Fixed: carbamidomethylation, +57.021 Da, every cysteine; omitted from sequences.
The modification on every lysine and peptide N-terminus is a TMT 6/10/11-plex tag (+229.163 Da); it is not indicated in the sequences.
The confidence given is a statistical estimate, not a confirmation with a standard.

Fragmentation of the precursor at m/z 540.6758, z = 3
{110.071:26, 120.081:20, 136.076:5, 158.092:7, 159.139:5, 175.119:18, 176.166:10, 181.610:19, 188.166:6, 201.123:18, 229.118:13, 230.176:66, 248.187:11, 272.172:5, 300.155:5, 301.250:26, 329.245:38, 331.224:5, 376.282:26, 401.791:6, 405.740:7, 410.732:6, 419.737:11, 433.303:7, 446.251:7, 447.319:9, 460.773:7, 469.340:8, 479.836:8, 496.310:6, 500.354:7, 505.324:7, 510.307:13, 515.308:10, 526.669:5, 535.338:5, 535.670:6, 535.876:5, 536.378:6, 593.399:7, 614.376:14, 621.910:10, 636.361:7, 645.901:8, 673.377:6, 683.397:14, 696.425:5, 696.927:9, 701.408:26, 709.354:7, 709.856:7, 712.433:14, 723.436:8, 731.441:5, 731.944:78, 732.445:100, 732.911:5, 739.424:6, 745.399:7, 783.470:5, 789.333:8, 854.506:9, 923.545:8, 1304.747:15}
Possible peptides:
1) TIKVGINGFGR - fairly confident, 90%
Modified residues: only the fixed ones; Error: +8.1 ppm; Backbone bonds with an ion: 3 of 10; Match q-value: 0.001; Measured neutral mass: 1619.006 Da; Order not fixed by the main ion series: I2-I6, N7-G10
Interpreted peaks: 120.081: imm(F), 158.092: y1-NH3, 175.119: y1, 331.224: b1, 535.876: b6^2, 536.378: b6^2 isotope, 723.436: b10^2

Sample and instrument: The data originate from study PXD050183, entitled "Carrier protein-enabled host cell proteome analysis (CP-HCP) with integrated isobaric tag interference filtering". Taxon: Escherichia coli. Digestion of the proteins employed trypsin. Acquired on Orbitrap Fusion with HCD.